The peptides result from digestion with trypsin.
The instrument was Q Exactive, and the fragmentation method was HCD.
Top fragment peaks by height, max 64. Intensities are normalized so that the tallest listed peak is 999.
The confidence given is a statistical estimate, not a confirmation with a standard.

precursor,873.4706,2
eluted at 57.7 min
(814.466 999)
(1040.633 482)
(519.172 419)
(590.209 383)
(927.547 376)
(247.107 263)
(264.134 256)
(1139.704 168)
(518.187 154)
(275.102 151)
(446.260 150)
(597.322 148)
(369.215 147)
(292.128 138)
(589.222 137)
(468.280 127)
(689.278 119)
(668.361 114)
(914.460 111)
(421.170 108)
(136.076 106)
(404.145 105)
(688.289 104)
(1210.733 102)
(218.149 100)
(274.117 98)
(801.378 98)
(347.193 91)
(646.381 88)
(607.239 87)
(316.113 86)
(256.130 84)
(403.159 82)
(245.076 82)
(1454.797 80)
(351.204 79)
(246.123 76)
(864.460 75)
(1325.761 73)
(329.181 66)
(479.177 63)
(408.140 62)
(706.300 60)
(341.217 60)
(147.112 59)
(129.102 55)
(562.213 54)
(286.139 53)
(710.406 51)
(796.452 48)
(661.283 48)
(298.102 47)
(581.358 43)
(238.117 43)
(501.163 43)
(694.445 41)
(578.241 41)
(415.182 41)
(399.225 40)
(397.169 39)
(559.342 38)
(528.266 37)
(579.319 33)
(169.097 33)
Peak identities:
147.112,y(1) +K
218.149,y(2) +A
347.193,y(3) +E
446.260,y(4) +V
559.342,y(5) +L
646.381,y(6) +S
814.466,y(8) +PA
927.547,y(9) +L
1040.633,y(10) +L
1139.704,y(11) +V
1210.733,y(12) +A
1325.761,y(13) +D
1454.797,y(14) +E
292.128,b(2) +QY
421.170,b(3) +E
607.239,b(5) +DA
706.300,b(6) +V
129.102,y(1)-H2O
329.181,y(3)-H2O
796.452,y(8)-H2O
399.225,y(8)-NH3²⁺
274.117,b(2)-H2O
275.102,b(2)-NH3
403.159,b(3)-H2O
404.145,b(3)-NH3
518.187,b(4)-H2O
519.172,b(4)-NH3
589.222,b(5)-H2O
590.209,b(5)-NH3
688.289,b(6)-H2O
689.278,b(6)-NH3
801.378,b(7)-H2O
914.460,b(8)-H2O
264.134,a(2)
864.460,p-H2O²⁺
169.097,int(PA)
238.117,int(PAS-H2O)
245.076,int(ED)
256.130,int(PAS)
286.139,int(DAV)
298.102,int(EDA-H2O)
316.113,int(EDA)
369.215,int(LPAS)
408.140,int(YED)
415.182,int(EDAV)
468.280,int(PASLV)
479.177,int(YEDA)
597.322,int(PASLVE)
136.076,immonium Y
Peptide call: QYEDAVLLPASLVEAK [very strong, 99%]
PTMs: none; Elemental formula: C79H128N18O26; Calculated monoisotopic mass: 1744.9247 Da; Backbone bonds with an ion: 13 of 15; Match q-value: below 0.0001; Measured neutral mass: 1744.927 Da; Residues the ladder does not order: Q1-Y2, P9-A10